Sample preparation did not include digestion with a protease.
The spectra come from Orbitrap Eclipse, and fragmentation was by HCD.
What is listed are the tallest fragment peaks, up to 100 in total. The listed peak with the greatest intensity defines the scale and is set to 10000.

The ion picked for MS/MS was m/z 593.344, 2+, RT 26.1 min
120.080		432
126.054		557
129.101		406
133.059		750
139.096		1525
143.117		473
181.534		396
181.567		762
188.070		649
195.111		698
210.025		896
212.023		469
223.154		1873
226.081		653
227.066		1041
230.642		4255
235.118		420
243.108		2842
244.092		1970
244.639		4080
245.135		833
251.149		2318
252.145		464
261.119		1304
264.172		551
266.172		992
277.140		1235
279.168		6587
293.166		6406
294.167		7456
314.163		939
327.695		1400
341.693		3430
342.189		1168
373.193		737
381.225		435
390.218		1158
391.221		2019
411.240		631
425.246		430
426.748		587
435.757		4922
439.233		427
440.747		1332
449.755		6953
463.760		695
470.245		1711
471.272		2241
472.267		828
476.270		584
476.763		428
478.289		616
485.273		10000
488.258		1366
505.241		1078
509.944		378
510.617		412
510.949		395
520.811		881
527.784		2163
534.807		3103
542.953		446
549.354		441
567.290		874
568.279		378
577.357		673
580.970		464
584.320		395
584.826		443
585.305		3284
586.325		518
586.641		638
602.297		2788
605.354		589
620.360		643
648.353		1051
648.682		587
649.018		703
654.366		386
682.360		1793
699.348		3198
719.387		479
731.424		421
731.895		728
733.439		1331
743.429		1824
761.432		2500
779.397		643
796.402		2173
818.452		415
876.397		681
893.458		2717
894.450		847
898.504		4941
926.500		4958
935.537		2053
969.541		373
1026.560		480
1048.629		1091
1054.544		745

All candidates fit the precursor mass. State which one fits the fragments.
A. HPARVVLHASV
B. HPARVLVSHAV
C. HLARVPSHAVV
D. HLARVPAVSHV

HLARVPSHAVV (C). Count the b and y ions that match: 3 for A, 3 for B, 13 for C and 6 for D.

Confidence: 99%
Annotated peaks:
223.154 a2
251.149 b2
381.225 b7++
425.246 y4
440.747 b8-H2O++
449.755 b8++
476.270 b9-H2O++
476.763 b9-NH3++
478.289 b4
485.273 b9++
534.807 b10++
577.357 b5
584.826 prec-NH3++
743.429 b7-H2O
761.432 b7
898.504 b8
935.537 y9
969.541 b9
1048.629 y10